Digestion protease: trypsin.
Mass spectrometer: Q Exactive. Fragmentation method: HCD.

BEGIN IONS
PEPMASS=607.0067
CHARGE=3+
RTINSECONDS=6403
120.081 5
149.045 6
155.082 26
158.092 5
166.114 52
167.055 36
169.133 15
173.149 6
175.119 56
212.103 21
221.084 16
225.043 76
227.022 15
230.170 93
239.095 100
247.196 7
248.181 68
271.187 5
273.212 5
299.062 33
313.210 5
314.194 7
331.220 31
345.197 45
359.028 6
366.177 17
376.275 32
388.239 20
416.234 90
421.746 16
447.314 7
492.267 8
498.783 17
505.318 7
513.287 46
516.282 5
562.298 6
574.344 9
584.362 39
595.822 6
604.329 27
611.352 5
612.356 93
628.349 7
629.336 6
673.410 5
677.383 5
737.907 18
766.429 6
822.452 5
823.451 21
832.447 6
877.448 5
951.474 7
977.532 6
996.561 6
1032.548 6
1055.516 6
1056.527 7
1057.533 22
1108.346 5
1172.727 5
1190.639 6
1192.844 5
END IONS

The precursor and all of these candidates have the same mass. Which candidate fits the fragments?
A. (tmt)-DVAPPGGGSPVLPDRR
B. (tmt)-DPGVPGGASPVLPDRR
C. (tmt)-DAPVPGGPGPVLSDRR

Pick C, (tmt)-DAPVPGGPGPVLSDRR. A count of matched b and y ions gives 11 for A, 5 for B and 15 for C.

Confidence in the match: very high, 99%
Peak annotations: [(230.17, "whole tag"), (612.36, "b4"), (416.23, "b2"), (175.12, "y1"), (166.11, "y2 2+"), (513.29, "b3"), (345.20, "b1"), (584.36, "a4"), (331.22, "y2"), (604.33, "y12 2+"), (155.08, "int(PG)"), (212.10, "int(PGG)"), (823.45, "b7"), (388.24, "a2"), (737.91, "y15 2+"), (498.78, "y9 2+"), (366.18, "int(PGGPG)"), (421.75, "y7 2+"), (314.19, "y2-NH3"), (628.35, "y5-H2O"), (977.53, "b9"), (766.43, "b6"), (595.82, "y12-NH3 2+"), (996.56, "y9"), (629.34, "y5-NH3"), (313.21, "y2-H2O"), (158.09, "y1-NH3")]